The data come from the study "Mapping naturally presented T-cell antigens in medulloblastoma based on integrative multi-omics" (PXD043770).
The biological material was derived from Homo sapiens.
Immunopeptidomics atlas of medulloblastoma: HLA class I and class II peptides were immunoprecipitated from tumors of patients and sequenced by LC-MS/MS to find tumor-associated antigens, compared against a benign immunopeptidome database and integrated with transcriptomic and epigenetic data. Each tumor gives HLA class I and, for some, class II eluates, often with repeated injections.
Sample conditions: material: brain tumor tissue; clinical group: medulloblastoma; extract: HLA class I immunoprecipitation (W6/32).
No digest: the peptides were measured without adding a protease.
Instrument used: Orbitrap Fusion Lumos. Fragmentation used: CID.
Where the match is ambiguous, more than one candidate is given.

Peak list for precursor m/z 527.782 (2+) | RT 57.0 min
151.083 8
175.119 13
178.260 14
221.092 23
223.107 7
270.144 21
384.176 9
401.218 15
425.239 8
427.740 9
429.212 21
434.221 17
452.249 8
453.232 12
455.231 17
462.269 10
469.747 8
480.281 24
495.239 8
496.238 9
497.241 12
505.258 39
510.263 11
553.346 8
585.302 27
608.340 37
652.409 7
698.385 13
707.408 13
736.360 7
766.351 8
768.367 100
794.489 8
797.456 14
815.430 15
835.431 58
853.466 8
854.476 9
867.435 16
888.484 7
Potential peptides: {"EAFVQKYGL": "99%"}
Elemental formula: C50H75N11O14; Calculated monoisotopic mass: 1053.5495 Da; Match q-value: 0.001; Measured neutral mass: 1053.549 Da; Residues the ladder does not order: E1-A2, K6-L9
Ion assignments: y5 at 608.340; y4 at 480.281; b4-H2O at 429.212; y6 at 707.408; b8-H2O(2+) at 453.232; y4-H2O at 462.269; y7 at 854.476; y7(2+) at 427.740